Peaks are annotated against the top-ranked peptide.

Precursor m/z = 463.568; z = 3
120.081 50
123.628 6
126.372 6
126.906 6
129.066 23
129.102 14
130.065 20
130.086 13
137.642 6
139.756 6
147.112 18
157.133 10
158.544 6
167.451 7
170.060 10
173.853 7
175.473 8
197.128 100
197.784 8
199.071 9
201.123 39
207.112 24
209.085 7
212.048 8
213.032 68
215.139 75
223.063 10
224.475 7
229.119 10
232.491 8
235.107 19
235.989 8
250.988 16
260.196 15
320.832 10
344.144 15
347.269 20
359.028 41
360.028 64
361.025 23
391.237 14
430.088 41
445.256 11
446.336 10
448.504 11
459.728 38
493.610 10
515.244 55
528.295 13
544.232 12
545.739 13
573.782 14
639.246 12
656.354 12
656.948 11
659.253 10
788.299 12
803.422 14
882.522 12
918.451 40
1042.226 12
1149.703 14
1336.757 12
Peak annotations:
imm. F 120.081
y_1-H2O 129.102
y_1-NH3 130.086
y_1 147.112
a_2 215.139
y_2 260.196
int VED 344.144
y_3 391.237
y_7++ 459.728
y_8-H2O++ 515.244
y_4 528.295
int FQHM 544.232
y_9++ 573.782
y_5 656.354
y_6 803.422
y_7 918.451
Match: EIVEDFQHMLK
Confidence: 0.99
Mods: none; Chemical formula: C62H97N15O19S; Intensity explained: 34%; Cleavages seen: 8 of 10; From protein: Uncharacterized protein (THSYN_31240, A0A2K8UIP1); Position in protein: 18-28; Protein's organism: Candidatus Thiodictyon

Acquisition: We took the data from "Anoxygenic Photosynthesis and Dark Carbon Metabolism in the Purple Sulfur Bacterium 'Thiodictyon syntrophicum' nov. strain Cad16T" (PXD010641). Sampled organism(s): Candidatus Thiodictyon syntrophicum str. Cad16. Sample details: strain: Cad16T; genome: GCA_002813775.1; material: cells from in situ dialysis bag culture; medium: autotrophic Pfennig's medium II; setting: Lake Cadagno chemocline, in situ. Peptides were generated by digestion with trypsin. The measurements used Q Exactive as the mass spectrometer and HCD for fragmentation.